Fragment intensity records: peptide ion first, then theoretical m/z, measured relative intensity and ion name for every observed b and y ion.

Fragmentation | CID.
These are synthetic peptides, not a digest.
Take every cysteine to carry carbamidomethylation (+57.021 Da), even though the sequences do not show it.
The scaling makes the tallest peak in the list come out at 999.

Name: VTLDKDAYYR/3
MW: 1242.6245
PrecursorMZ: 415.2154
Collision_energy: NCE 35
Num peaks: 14
175.119 30 y(1)+
201.123 170 b(2)+
251.126 70 y(3)++
336.682 20 b(6)++
338.182 30 y(2)+
344.158 20 y(5)++
372.200 30 b(7)++
408.206 50 y(6)++
453.732 10 b(8)++
465.719 90 y(7)++
501.246 30 y(3)+
522.261 999 y(8)++
557.329 20 b(5)+
572.785 290 y(9)++

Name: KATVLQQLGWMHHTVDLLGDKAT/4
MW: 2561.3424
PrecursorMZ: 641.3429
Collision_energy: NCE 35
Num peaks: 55
257.173 10 b(5)++
301.187 20 b(3)+
302.669 30 y(6)++
319.198 20 y(3)+
321.203 20 b(6)++
359.211 20 y(7)++
385.232 50 b(7)++
400.255 40 b(4)+
434.225 20 y(4)+
441.774 20 b(8)++
470.285 20 b(9)++
491.246 410 y(5)+
510.938 20 b(13)+++
513.340 70 b(5)+
541.936 30 y(14)+++
544.621 90 b(14)+++
560.944 100 y(15)+++
563.324 100 b(10)++
577.643 120 b(15)+++
585.312 30 y(11)++
598.638 50 y(16)+++
604.330 200 y(6)+
615.986 270 b(16)+++
628.845 20 b(11)++
653.680 160 b(17)+++
653.841 450 y(12)++
684.011 20 y(18)+++
691.375 90 b(18)+++
697.374 20 b(12)++
710.382 80 b(19)+++
717.414 80 y(7)+
719.361 70 y(13)++
721.705 30 y(19)+++
748.725 80 b(20)+++
754.728 60 y(20)+++
765.904 30 b(13)++
769.457 130 b(7)+
788.411 70 y(21)+++
791.423 110 b(21)+++
812.401 300 y(14)++
815.102 200 b(22)+++
816.427 200 b(14)++
832.441 260 y(8)+
840.912 599 y(15)++
865.962 20 b(15)++
882.541 20 b(8)+
897.454 160 y(16)++
923.475 240 b(16)++
931.509 10 y(9)+
939.562 999 b(9)+
961.483 50 y(17)++
980.017 370 b(17)++
1025.512 30 y(18)++
1036.559 30 b(18)++
1122.583 30 b(20)++

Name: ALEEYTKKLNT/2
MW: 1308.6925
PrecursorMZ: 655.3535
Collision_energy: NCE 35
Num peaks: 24
185.128 33 b(2)+
234.108 82 y(2)+
314.171 147 b(3)+
347.193 16 y(3)+
434.250 98 y(7)++
443.214 197 b(4)+
475.287 328 y(4)+
482.261 33 b(8)++
498.772 459 y(8)++
538.803 164 b(9)++
563.293 819 y(9)++
595.824 999 b(10)++
603.382 360 y(5)+
606.277 98 b(5)+
619.835 360 y(10)++
704.430 540 y(6)+
707.325 115 b(6)+
835.420 33 b(7)+
867.493 573 y(7)+
963.515 311 b(8)+
996.536 442 y(8)+
1076.599 360 b(9)+
1125.579 213 y(9)+
1190.642 49 b(10)+

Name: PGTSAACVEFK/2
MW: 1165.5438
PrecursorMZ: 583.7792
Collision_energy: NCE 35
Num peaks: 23
256.129 180 b(3)+
294.181 569 y(2)+
341.665 30 y(5)++
343.161 70 b(4)+
377.184 20 y(6)++
412.702 40 y(7)++
414.198 120 b(5)+
423.224 140 y(3)+
456.218 70 y(8)++
485.235 120 b(6)+
506.742 60 y(9)++
522.292 170 y(4)+
535.253 50 y(10)++
645.266 70 b(7)+
682.323 380 y(5)+
744.334 110 b(8)+
753.360 999 y(6)+
824.397 559 y(7)+
873.377 519 b(9)+
911.429 529 y(8)+
1012.477 380 y(9)+
1020.445 110 b(10)+
1069.498 380 y(10)+